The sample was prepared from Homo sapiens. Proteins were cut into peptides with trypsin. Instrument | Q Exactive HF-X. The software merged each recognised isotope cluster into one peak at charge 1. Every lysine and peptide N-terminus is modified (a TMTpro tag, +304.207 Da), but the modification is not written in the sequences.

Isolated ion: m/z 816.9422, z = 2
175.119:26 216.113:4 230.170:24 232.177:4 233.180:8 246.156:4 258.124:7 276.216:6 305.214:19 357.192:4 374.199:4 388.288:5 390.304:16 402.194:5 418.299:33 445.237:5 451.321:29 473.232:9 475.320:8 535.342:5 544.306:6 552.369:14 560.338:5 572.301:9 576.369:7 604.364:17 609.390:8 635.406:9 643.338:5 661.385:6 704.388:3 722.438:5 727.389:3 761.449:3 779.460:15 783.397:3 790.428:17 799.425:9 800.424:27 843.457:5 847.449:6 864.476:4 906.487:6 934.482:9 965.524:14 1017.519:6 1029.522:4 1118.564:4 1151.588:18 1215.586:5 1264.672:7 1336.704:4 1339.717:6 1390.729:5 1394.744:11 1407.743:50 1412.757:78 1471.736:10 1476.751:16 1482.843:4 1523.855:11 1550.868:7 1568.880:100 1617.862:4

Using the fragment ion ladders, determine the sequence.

Converting the precursor at m/z 816.9422 (2+) to neutral mass gives 1631.870 Da.

y series, read from the C-terminus, beginning at water plus a proton (19.018):
y1 451.321: +432.303 = K(+304.21)
y2 552.369: +101.048 = T
y? 843.457: +291.088 = a gap, left open
y? 1029.522: +186.065 = a gap that fits W, or A + D, or E + G (order open)
y? 1215.586: +186.064 = a gap that fits W, or A + D, or E + G (order open)
From the last y ion up to MH+: 417.29 = L/I with the terminal +304.21

b ladder, read from the N-terminal end, beginning with a proton (1.007):
b1 418.299: +417.292 = L/I with the terminal +304.21
b2 475.320: +57.021 = G
b3 604.364: +129.044 = E
b4 661.385: +57.021 = G
b5 790.428: +129.043 = E
b6 847.449: +57.021 = G
b7 934.482: +87.033 = S
Gap between the last b ion and the whole peptide (MH+, less water): 680.38 = a gap, left open

From b 934.482, y 552.369 and the neutral mass: 147.03 = M(+15.99)

The peptide matched here is LGEGEGSM(+15.99)TK; its mass is calculated as 1631.869 Da. These steps cannot tell L from I.

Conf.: high, 99%
Fragment matches: {"451.321": "y1", "552.369": "y2", "843.457": "y5", "1029.522": "y7", "1215.586": "y9", "418.299": "b1", "475.320": "b2", "604.364": "b3", "661.385": "b4", "790.428": "b5", "847.449": "b6", "934.482": "b7", "535.342": "y2-NH3", "635.406": "y3-CH4SO", "722.438": "y4-CH4SO", "779.460": "y5-CH4SO", "965.524": "y7-CH4SO", "1151.588": "y9-CH4SO", "1017.519": "b8-CH4SO", "1118.564": "b9-CH4SO", "390.304": "a1", "576.369": "a3", "906.487": "a7", "305.214": "cleaved tag"}